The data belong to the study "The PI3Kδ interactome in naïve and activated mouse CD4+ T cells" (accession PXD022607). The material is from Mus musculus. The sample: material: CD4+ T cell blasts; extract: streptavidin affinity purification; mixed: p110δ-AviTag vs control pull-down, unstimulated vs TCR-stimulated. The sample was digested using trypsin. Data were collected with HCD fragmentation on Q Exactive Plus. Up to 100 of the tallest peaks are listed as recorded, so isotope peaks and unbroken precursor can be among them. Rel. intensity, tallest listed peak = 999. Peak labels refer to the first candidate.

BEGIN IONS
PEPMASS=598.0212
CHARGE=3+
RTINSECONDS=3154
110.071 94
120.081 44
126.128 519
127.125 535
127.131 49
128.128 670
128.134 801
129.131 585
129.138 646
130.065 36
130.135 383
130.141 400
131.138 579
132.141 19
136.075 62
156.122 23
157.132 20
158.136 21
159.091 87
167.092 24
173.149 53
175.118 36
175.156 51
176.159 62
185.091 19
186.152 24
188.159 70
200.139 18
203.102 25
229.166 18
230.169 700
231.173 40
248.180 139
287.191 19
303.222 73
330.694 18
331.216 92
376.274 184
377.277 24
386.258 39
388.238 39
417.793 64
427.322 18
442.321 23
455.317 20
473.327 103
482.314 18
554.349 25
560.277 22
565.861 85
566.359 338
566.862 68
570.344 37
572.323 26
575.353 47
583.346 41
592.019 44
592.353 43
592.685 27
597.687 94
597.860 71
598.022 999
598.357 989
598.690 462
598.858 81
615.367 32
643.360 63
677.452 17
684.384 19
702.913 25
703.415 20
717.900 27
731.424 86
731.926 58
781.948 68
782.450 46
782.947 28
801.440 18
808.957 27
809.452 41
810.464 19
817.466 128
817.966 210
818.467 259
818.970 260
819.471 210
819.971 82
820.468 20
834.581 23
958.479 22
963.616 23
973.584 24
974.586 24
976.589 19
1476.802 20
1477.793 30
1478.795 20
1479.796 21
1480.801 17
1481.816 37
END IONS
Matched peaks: y1 at 376.274, y3 at 834.581, y3²⁺ at 417.793, y4 at 963.616, y4²⁺ at 482.314, y5²⁺ at 575.353, y8²⁺ at 702.913, y9²⁺ at 731.424, b1 at 331.216, b2 at 388.238, b4 at 572.323, b5 at 643.360, b7 at 958.479, a1 at 303.222, a5 at 615.367, prec-H2O³⁺ at 592.019, prec³⁺ at 598.022, Imm-W at 159.091, cleaved tag at 230.169, reporter at 126.128, reporter at 127.125, reporter at 127.131, reporter at 128.128, reporter at 128.134, reporter at 129.131, reporter at 129.138, reporter at 130.135, reporter at 130.141, reporter at 131.138, reporter isotope at 132.141, cleaved tag isotope at 231.173, y1 isotope at 377.277, prec-H2O³⁺ isotope at 592.353, prec-H2O³⁺ 2nd isotope at 592.685, prec³⁺ isotope at 598.357, prec³⁺ 2nd isotope at 598.690, y8²⁺ isotope at 703.415, y9²⁺ isotope at 731.926
ID: [+229.1629]-TGPSAWETK[+229.1629]K[+229.1629], probability 99%
Elemental formula: C73[13C]12H137N16[15N]3O22
Precursor mass error: -4.5 ppm
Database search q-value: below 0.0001
Protein match: Protein-L-isoaspartate O-methyltransferase domain-containing protein 2 (Pcmtd2, Q8BHD8)
Taxon: Mus musculus
Observed mass: 1791.042 Da